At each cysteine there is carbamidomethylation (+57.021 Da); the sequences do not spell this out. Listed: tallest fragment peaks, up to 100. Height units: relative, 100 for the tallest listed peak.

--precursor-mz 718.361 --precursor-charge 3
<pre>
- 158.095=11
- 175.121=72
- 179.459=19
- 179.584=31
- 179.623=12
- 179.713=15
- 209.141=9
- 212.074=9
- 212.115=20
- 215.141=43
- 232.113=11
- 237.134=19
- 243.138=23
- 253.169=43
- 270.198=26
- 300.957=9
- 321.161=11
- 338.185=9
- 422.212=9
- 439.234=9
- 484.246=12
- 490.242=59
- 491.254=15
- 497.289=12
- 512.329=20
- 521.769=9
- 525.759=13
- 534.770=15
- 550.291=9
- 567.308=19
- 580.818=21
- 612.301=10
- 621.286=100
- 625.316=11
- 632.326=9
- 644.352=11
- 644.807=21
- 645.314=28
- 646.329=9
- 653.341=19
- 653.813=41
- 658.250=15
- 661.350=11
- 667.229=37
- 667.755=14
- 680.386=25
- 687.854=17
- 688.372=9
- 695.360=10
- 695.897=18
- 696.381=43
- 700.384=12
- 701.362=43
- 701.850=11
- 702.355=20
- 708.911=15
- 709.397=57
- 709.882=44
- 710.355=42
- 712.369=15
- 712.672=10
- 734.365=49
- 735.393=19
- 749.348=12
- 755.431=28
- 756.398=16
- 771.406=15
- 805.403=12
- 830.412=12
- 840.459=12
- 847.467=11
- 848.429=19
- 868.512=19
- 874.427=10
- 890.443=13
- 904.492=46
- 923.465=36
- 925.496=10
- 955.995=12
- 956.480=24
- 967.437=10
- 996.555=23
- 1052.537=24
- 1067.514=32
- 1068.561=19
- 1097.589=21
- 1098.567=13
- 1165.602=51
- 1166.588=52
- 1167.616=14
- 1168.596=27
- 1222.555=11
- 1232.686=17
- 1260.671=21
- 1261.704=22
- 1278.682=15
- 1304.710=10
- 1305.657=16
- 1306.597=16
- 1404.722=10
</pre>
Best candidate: ELMTHHVHTYGLIMGGSNR
Confidence: very strong
Modified residues: none | Molecular formula: C92H145N29O27S2 | Calculated monoisotopic mass: 2152.0306 Da | Explained intensity: 36% | Cleavages seen: 12 of 18 | From protein: ATP-dependent RNA helicase DDX18 (DDX18, Q9NVP1) | Location: 273-291 | Species: Homo sapiens | Residues the ladder does not order: E1-L2, T4-H5, T9-Y10, G15-N18
Peak assignments:
mz,ion
158.095,y1-NH3+
175.121,y1+
215.141,a2+
243.138,b2+
338.185,int(VHT)
484.246,b8-H2O++
490.242,y5+
525.759,y10-NH3++
534.770,b9-H2O++
621.286,y6+
644.807,b11-H2O++
645.314,b11-H2O++ isotope
653.341,y12++
653.813,b11++
710.355,b12++
712.369,parent-H2O+++
712.672,parent-NH3+++
734.365,y7+
749.348,b6+
771.406,y14++
830.412,b7-H2O+
847.467,y8+
848.429,b7+
890.443,y16++
904.492,y9+
1168.596,y11+
1305.657,y12+
1306.597,b11+
1404.722,y13+

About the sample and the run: Sample species: Homo sapiens. Human proximal tubular HK-2 cells were exposed to sodium oxalate (with sodium selenite also studied) to investigate oxalate-induced injury and ferroptosis by label-free proteomics. These runs hold untreated HK-2 cells and sodium oxalate-treated cells, three replicates each. Proteins were subjected to digestion with trypsin. How were the spectra acquired? On Q Exactive, using HCD.